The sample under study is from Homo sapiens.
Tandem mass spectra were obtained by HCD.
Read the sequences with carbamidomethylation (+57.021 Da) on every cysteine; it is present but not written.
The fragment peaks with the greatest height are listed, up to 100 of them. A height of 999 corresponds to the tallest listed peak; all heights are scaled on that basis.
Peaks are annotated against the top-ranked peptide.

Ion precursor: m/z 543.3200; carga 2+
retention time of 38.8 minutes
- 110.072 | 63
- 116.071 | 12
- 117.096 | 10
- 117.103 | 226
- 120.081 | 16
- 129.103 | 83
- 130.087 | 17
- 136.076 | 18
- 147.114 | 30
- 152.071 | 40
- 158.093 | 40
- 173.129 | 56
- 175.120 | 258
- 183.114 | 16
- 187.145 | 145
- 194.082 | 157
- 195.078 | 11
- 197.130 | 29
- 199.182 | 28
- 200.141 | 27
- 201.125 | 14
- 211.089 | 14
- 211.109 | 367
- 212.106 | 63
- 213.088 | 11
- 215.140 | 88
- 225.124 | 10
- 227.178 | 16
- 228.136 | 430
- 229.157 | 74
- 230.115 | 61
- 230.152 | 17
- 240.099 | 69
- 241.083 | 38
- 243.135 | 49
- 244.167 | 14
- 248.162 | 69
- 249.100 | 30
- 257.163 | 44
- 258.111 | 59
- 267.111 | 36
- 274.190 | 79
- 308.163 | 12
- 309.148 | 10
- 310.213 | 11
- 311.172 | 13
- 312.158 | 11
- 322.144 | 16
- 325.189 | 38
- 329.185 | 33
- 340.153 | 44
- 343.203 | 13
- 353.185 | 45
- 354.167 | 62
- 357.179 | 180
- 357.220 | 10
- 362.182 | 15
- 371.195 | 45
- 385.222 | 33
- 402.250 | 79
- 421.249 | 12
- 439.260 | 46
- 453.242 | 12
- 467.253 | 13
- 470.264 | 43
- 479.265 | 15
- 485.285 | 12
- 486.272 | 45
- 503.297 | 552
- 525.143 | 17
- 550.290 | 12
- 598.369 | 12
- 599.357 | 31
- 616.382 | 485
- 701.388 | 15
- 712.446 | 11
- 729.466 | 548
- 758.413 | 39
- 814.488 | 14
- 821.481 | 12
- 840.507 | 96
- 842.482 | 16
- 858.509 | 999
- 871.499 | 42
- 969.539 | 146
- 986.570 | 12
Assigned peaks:
m/z 175.12: y1 +R
m/z 274.19: y2 +V
m/z 402.25: y3 +Q
m/z 503.30: y4 +T
m/z 616.38: y5 +I
m/z 729.47: y6 +L
m/z 858.51: y7 +E
m/z 986.57: y8 +Q
m/z 228.14: b2 +VQ
m/z 357.18: b3 +E
m/z 470.26: b4 +L
m/z 158.09: y1-NH3
m/z 257.16: y2-NH3
m/z 385.22: y3-NH3
m/z 485.29: y4-H2O
m/z 486.27: y4-NH3
m/z 598.37: y5-H2O
m/z 599.36: y5-NH3
m/z 712.45: y6-NH3
m/z 840.51: y7-H2O
m/z 421.25: y7-NH3 2+
m/z 969.54: y8-NH3
m/z 211.11: b2-NH3
m/z 340.15: b3-NH3
m/z 453.24: b4-NH3
m/z 200.14: a2
m/z 329.19: a3
m/z 187.15: int. IT-CO
m/z 197.13: int. IT-H2O
m/z 199.18: int. LI-CO
m/z 212.11: int. TQ-H2O
m/z 215.14: int. IT
m/z 225.12: int. EL-H2O
m/z 227.18: int. LI
m/z 230.12: int. TQ
m/z 240.10: int. QE-H2O
m/z 243.14: int. EL
m/z 258.11: int. QE
m/z 325.19: int. ITQ-H2O
m/z 343.20: int. ITQ
m/z 353.19: int. QEL-H2O
m/z 371.20: int. QEL
Peptide call: VQELITQVR, near certain
Modifications: none | Calculated mass: 1084.6241 Da | Precursor error: +1.3 ppm | Explained intensity: 79% | Backbone bonds with an ion: 8 of 8 | Source protein: Signal recognition particle subunit SRP68 (SRP68, Q9UHB9) | Taxon: Homo sapiens